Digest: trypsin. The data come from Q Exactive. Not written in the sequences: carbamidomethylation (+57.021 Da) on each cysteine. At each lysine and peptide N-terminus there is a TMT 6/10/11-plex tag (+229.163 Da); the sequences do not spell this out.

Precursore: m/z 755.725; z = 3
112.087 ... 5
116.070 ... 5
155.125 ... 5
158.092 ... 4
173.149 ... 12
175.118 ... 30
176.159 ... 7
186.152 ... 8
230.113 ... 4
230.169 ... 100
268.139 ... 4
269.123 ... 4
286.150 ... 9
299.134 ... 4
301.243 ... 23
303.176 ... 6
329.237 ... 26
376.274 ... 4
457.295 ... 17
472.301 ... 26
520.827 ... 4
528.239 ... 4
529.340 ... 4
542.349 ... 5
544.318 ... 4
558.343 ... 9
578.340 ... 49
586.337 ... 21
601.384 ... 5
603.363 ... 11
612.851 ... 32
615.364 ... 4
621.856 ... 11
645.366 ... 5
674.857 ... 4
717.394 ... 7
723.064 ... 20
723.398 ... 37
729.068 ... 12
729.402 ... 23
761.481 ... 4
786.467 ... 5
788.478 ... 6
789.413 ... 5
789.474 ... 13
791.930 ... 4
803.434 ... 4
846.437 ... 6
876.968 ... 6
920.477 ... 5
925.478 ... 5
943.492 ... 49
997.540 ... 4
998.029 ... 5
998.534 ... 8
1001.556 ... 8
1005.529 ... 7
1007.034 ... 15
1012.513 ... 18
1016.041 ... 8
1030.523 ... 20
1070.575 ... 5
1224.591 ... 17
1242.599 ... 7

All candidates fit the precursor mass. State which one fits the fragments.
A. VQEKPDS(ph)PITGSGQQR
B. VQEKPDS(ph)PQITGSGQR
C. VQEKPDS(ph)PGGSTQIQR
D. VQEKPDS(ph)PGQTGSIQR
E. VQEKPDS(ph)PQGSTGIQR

Chosen: C (VQEKPDS(ph)PGGSTQIQR).

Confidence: secure, 99%
Peak annotations: 230.169 cleaved tag | 943.492 y9 | 578.340 b6++ | 723.398 parent-H3PO4+++ isotope | 612.851 b7-H3PO4++ | 175.118 y1 | 472.301 b4++ | 329.237 b1 | 301.243 a1 | 586.337 b3 | 723.064 parent-H3PO4+++ | 1012.513 y10-H3PO4 | 457.295 b2 | 1224.591 y12-H3PO4 | 558.343 a3 | 286.150 y2-NH3 | 846.437 y8 | 303.176 y2 | 645.366 y5 | 789.413 y7 | 925.478 y9-H2O | 112.087 Imm-R-NH3 | 158.092 y1-NH3 | 230.113 int(TQ) | 520.827 b5++ | 615.364 int(QEK) | 528.239 int(PGGSTQ) | 544.318 y4 | 299.134 int(PGGS)